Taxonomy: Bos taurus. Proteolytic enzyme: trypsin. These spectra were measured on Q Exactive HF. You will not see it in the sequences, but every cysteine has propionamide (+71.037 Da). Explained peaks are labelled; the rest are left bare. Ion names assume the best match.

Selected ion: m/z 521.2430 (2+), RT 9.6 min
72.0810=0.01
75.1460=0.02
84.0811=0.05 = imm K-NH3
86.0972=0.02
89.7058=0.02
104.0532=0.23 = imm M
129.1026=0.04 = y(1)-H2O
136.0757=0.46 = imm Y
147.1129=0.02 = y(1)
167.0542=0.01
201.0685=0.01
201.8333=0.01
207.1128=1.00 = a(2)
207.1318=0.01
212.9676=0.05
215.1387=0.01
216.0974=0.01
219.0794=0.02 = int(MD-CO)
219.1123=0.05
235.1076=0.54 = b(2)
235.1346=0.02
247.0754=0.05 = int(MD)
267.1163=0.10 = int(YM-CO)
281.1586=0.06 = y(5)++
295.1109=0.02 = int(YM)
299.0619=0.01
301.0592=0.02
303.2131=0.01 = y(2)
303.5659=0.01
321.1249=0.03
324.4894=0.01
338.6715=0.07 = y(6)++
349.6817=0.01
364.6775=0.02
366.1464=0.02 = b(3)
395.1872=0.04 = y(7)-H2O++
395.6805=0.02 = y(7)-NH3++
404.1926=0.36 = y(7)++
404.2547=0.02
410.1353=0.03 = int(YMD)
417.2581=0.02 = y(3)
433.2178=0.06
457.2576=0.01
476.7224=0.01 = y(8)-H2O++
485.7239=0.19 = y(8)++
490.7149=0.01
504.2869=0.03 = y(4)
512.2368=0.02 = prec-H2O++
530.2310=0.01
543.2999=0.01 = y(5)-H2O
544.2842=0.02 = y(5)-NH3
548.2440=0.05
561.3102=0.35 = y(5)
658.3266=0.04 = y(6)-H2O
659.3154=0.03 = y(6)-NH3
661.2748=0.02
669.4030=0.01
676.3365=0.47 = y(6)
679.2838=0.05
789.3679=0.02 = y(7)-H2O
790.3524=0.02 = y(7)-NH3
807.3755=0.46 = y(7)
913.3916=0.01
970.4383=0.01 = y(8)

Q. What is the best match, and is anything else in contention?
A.
1. AYMDGSNRK | 0.99

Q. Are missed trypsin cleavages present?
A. It contains 1, located after R8.

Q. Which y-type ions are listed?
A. y1, y2, y3, y4, y5, y6, y7 and y8.

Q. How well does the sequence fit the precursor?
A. Referenced to the computed m/z of 521.2427, the error is +0.5 ppm.